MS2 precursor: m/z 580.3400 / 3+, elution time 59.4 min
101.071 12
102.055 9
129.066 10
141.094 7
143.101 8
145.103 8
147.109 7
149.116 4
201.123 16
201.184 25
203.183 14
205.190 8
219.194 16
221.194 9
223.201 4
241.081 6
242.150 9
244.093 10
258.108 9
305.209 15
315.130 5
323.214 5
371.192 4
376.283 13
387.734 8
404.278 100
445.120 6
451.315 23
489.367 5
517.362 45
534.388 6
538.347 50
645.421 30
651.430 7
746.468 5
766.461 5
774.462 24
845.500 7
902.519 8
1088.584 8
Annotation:
Imm-Q: 101.071
Imm-E: 102.055
internal AG: 129.066
internal IS: 201.123
internal LQ: 242.150
internal GAD: 244.093
internal QE: 258.108
tag ion: 305.209
internal AGAD: 315.130
internal LQE: 371.192
a1+: 376.283
b1+: 404.278
y1+: 451.315
a2+: 489.367
b2+: 517.362
y2+: 538.347
b3+: 645.421
y3+: 651.430
a4+: 746.468
y4+: 766.461
b4+: 774.462
b5+: 845.500
b6+: 902.519
b8+: 1088.584
Peptide: [+304.2054]-VLQEAGADISK[+304.2054]
Reliability: 99%
Modifications: an iTRAQ 8-plex tag on the N-terminus and an iTRAQ 8-plex tag on K11 | Calculated monoisotopic mass: 1738.0086 Da | Precursor mass error: -6.0 ppm | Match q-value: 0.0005 | From protein: N-acetyltaurine hydrolase (Pter, Q63530) | Measured neutral mass: 1737.998 Da

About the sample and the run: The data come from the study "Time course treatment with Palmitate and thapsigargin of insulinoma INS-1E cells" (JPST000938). The biological source of the sample is Rattus rattus. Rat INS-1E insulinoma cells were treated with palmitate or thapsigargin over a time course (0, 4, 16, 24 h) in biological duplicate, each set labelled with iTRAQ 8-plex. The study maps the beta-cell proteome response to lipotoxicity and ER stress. Sample details: material: INS-1E insulinoma cells; strain: INS-1E. Proteolytic enzyme: trypsin. Peptides were fragmented with HCD and the spectra were recorded on LTQ Orbitrap Velos.